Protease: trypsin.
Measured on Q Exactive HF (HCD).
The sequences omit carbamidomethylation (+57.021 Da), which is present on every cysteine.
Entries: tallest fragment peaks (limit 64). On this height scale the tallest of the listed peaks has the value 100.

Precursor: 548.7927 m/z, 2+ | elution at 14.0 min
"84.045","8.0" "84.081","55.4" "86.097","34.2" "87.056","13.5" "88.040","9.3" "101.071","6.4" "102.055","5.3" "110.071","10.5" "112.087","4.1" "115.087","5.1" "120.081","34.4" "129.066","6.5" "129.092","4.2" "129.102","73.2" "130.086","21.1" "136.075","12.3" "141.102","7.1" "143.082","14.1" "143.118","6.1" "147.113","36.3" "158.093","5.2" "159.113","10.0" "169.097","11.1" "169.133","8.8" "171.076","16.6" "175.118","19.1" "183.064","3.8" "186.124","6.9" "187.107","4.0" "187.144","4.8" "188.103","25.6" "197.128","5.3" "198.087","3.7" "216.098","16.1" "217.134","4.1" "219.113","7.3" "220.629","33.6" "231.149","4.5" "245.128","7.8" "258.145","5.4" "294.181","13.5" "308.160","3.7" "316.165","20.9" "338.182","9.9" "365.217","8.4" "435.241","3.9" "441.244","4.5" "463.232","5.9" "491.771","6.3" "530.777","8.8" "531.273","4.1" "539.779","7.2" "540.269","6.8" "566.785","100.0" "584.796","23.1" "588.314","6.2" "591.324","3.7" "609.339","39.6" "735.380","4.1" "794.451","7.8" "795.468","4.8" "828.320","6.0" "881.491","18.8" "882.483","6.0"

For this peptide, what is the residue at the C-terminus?
Lysine (K).

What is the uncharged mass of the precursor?
(m/z − 1.00728) × 2 = 1095.571 Da.

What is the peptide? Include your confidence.
NTSGKPFAFK
Confidence: very high, 99%

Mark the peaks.
* 129.102 = y1-H2O
* 84.081 = Imm-K-NH3
* 609.339 = y5
* 147.113 = y1
* 120.081 = Imm-F
* 188.103 = a2
* 130.086 = y1-NH3
* 316.165 = internal-PFA
* 881.491 = y8
* 216.098 = b2
* 87.056 = a1
* 294.181 = y2
* 365.217 = y3
* 794.451 = y7
* 491.771 = y9^2+
* 463.232 = internal-PFAF
* 441.244 = y8^2+
* 198.087 = b2-H2O